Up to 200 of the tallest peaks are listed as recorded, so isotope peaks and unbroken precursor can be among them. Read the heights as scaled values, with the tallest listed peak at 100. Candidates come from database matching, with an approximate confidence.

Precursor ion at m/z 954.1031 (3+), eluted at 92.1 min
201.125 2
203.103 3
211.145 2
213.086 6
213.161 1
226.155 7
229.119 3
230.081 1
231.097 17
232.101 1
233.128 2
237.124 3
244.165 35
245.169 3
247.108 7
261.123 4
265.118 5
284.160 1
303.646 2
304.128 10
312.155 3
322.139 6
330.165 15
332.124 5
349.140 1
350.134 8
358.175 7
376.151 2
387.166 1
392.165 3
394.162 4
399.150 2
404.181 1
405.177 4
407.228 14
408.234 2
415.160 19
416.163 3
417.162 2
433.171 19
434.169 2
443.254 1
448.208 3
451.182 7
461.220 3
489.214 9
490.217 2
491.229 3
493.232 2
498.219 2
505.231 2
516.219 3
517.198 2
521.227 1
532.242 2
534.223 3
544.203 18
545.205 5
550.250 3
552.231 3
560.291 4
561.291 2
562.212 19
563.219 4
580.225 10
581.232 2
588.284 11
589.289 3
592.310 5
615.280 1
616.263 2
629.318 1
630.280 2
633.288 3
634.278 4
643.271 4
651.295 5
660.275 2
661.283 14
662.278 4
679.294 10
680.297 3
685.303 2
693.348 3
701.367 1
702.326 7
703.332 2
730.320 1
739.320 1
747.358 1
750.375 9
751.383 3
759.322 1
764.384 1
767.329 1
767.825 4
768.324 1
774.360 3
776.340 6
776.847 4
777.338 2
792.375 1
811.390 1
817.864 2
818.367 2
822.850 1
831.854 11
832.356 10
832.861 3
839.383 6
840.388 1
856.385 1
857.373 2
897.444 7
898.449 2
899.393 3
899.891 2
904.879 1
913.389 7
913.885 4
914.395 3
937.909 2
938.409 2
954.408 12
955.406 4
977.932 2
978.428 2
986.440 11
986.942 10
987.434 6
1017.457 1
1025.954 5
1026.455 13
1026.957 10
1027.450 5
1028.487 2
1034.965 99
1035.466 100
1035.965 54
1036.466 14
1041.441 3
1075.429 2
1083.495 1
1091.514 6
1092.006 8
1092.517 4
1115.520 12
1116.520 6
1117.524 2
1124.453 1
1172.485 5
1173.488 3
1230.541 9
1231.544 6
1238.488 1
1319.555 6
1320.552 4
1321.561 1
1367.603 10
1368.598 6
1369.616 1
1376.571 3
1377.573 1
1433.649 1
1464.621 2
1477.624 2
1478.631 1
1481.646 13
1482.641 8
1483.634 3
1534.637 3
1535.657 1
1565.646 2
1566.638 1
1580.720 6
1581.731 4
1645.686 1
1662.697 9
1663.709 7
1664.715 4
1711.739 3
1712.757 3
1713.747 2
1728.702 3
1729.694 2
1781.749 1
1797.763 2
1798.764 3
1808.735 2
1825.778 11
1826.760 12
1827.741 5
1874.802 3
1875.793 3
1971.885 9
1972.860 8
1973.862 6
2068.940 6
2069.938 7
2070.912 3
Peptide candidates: {"EGYTEVIPPYMVNHDSMFGTGQYPK": "99%"}
Modifications: none; Molecular formula: C129H186N30O40S2; Calculated mass: 2859.2884 Da; Precursor error: -0.3 ppm; Share of listed intensity explained: 69%; Bond coverage: 20 of 24; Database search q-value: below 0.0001; Organism: Streptococcus mutans; Measured neutral mass: 2859.287 Da; Order not shown by the fragments: E1-Y3, G21-Q22, P24-K25
Labelled peaks: 201.125: int(EV-CO), 203.103: int(TE-CO), 211.145: int(IP), 213.086: int(TE-H2O), 213.161: int(VI), 226.155: y2-H2O, 229.119: int(EV), 231.097: int(TE), 232.101: int(TE) isotope, 233.128: int(PY-CO), 237.124: int(YT-CO), 244.165: y2, 245.169: y2 isotope, 247.108: int(YT-H2O), 261.123: int(PY), 265.118: int(YT), 312.155: int(TEV-H2O), 322.139: a3, 330.165: int(TEV), 332.124: b3-H2O, 350.134: b3, 358.175: int(PPY), 376.151: int(YTE-H2O), 392.165: int(PYM), 394.162: int(YTE), 407.228: y3, 408.234: y3 isotope, 433.171: b4-H2O, 451.182: b4, 489.214: int(PPYM), 490.217: int(PPYM) isotope, 491.229: int(PYMV), 493.232: int(YTEV), 552.231: a5, 562.212: b5-H2O, 563.219: b5-H2O isotope, 580.225: b5, 581.232: b5 isotope, 588.284: int(PPYMV), 589.289: int(PPYMV) isotope, 592.310: y5, 651.295: a6, 661.283: b6-H2O, 679.294: b6, 680.297: b6 isotope, 693.348: y6, 702.326: int(PPYMVN), 703.332: int(PPYMVN) isotope, 750.375: y7, 751.383: y7 isotope, 764.384: a7, 774.360: b7-H2O, 792.375: b7, 856.385: y15 2+, 897.444: y8, 898.449: y8 isotope, 937.909: y16 2+, 938.409: y16 2+ isotope, 977.932: y17-NH3 2+, 978.428: y17-NH3 2+ isotope, 986.440: y17 2+, 986.942: y17 2+ isotope, 1025.954: y18-H2O 2+, 1026.455: y18-NH3 2+, 1026.957: y18-NH3 2+ isotope, 1027.450: y18-NH3 2+ 2nd isotope, 1028.487: y9, 1034.965: y18 2+, 1035.466: y18 2+ isotope, 1035.965: y18 2+ 2nd isotope, 1036.466: y18 2+ 3rd isotope, 1091.514: y19 2+, 1092.006: y19 2+ isotope, 1092.517: y19 2+ 2nd isotope, 1115.520: y10, 1116.520: y10 isotope, 1117.524: y10 2nd isotope, 1230.541: y11, 1231.544: y11 isotope, 1367.603: y12, 1368.598: y12 isotope, 1464.621: y13-NH3, 1481.646: y13, 1482.641: y13 isotope, 1483.634: y13 2nd isotope, 1580.720: y14, 1581.731: y14 isotope, 1711.739: y15, 1874.802: y16, 1875.793: y16 isotope, 1971.885: y17, 2068.940: y18, 2069.938: y18 isotope

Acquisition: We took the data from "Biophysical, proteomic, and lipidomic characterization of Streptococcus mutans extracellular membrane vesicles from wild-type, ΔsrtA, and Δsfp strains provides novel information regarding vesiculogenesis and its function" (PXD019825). Species of origin: Streptococcus mutans serotype C. Recorded for this sample: material: cytoplasmic membrane; medium: Terleckyj defined medium; genotype: sfp deletion. Cleavage enzyme: trypsin. Measurements were performed with Q Exactive HF as the instrument.